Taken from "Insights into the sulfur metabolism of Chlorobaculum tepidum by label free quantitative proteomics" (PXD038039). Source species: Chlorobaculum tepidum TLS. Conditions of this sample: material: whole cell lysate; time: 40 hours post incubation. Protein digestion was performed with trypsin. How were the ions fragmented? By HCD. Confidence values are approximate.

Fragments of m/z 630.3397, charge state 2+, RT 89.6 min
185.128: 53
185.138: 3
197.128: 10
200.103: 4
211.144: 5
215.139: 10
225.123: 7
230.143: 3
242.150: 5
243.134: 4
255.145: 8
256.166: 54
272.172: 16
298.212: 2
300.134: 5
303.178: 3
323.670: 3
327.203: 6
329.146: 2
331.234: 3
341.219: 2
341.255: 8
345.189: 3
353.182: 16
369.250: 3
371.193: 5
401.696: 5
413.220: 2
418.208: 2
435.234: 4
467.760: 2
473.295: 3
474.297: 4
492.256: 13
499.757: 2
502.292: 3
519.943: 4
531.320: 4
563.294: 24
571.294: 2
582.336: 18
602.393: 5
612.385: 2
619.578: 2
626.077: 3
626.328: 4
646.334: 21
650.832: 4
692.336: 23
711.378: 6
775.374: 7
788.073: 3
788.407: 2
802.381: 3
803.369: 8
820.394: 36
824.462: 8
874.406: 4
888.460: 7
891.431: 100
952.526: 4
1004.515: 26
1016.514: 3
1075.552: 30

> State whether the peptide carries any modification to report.
Nope.

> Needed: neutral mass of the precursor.
The value is 1258.665 Da, the product of (m/z − 1.00728) and 2.

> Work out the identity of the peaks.
b(2) 185.128
int(AQ) 200.103
y(2)-NH3 255.145
b(3) 256.166
y(2) 272.172
int(LAI) 298.212
int(AQE) 329.146
a(4) 341.255
b(4) 369.250
y(7)-H2O++ 401.696
y(3)-NH3 418.208
y(3) 435.234
y(4) 492.256
y(5) 563.294
y(6) 692.336
y(7)-H2O 802.381
y(7)-NH3 803.369
y(7) 820.394
y(8)-NH3 874.406
y(8) 891.431
y(9) 1004.515
y(10) 1075.552

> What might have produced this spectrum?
{"ALAIAQEAGYPR": "99%"}

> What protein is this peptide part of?
TPR domain protein (CT1998, Q8KB00), residues 253 to 264.

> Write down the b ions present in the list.
b2, b3 and b4.

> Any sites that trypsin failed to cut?
Zero.